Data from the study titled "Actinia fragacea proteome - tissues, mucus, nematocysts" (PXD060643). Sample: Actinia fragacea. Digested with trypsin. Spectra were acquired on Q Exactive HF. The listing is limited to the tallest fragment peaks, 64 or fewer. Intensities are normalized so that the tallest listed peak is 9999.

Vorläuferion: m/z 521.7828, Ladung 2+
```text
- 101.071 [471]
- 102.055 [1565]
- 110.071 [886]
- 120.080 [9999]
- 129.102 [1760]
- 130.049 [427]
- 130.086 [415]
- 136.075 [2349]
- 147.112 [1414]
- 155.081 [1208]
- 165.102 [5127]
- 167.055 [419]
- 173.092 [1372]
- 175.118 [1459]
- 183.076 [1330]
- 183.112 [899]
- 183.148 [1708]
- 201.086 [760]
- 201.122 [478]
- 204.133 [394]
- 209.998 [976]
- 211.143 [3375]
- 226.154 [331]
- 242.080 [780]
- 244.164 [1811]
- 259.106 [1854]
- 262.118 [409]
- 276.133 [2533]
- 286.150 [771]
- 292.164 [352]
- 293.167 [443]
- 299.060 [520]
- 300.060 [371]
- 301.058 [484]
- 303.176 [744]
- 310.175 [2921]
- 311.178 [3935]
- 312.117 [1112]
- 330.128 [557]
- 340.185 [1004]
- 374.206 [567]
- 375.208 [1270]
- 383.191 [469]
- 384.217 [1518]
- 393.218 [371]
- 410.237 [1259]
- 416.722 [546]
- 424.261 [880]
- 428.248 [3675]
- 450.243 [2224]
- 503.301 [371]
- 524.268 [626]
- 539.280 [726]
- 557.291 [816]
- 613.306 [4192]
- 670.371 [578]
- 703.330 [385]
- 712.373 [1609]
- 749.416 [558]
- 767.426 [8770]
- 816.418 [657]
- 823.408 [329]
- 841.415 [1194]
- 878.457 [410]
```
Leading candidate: FQPLEPSPK - 0.99
PTMs: none; Formula: C49H75N11O14; Theoretical neutral mass: 1041.5495 Da; Mass error: +1.5 ppm; Matched intensity: 51%; Observed mass: 1041.551 Da; Stretches of unproven order: F1-Q2, P6-S7
Peak labels: 101.071: imm. Q; 102.055: imm. E; 120.080: imm. F; 129.102: y1-H2O; 130.086: y1-NH3; 147.112: y1; 183.148: PL-CO internal; 211.143: PL internal; 226.154: y2-H2O; 244.164: y2; 259.106: b2-NH3; 276.133: b2; 340.185: PLE internal; 375.208: y7-H2O^2; 384.217: y7^2; 410.237: y4-H2O; 428.248: y4; 524.268: PLEPS internal; 539.280: y5-H2O; 557.291: y5; 670.371: y6; 749.416: y7-H2O; 767.426: y7